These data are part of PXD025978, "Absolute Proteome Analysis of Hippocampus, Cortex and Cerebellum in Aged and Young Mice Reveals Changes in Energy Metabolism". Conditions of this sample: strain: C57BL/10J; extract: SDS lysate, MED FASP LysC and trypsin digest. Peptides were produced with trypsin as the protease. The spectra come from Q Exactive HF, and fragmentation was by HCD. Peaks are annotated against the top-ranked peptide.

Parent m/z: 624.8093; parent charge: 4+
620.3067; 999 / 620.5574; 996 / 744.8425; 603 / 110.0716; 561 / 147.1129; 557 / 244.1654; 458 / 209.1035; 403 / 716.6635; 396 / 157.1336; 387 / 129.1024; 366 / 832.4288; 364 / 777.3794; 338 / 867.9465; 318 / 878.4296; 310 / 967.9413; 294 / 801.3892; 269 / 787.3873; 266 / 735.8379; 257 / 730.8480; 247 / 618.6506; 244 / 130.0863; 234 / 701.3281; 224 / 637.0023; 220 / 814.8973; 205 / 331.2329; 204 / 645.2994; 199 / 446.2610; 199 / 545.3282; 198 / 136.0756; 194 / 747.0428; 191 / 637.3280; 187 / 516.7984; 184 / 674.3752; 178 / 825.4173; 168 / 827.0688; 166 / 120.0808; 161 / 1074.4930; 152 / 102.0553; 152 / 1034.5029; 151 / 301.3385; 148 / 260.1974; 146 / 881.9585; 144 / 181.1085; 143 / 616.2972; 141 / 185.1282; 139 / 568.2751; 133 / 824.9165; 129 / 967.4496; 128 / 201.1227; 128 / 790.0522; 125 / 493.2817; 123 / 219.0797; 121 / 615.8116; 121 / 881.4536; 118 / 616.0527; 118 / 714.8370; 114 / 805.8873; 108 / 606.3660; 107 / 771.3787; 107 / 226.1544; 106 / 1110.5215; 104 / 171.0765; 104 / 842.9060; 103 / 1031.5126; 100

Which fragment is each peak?
620.3067: p-H2O++++, 620.5574: p-NH3++++, 744.8425: b12-NH3++, 147.1129: y1, 157.1336: internal AL-CO, 129.1024: y1-H2O, 777.3794: y7, 878.4296: y8, 967.9413: b16-NH3++, 801.3892: b13-NH3++, 130.0863: y1-NH3, 701.3281: b11-NH3++, 637.0023: y16+++, 331.2329: y3, 446.2610: y4, 545.3282: y5, 136.0756: Imm-Y, 747.0428: y19+++, 674.3752: y6, 1074.4930: b18-H2O++, 102.0553: Imm-E, 260.1974: y2, 185.1282: internal AL, 967.4496: b16-H2O++, 201.1227: internal SL, 790.0522: y20+++

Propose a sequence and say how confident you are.
QESNEYRRQVQSLTCEVDALK
ID confidence: 0.99

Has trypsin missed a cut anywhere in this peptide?
Count: 2. Location: after R7 and R8.

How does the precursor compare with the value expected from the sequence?
Calculated m/z 624.8091 implies an error of +0.3 ppm.

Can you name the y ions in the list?
y1, y2, y3, y4, y5, y6, y7, y8, y16, y19 and y20.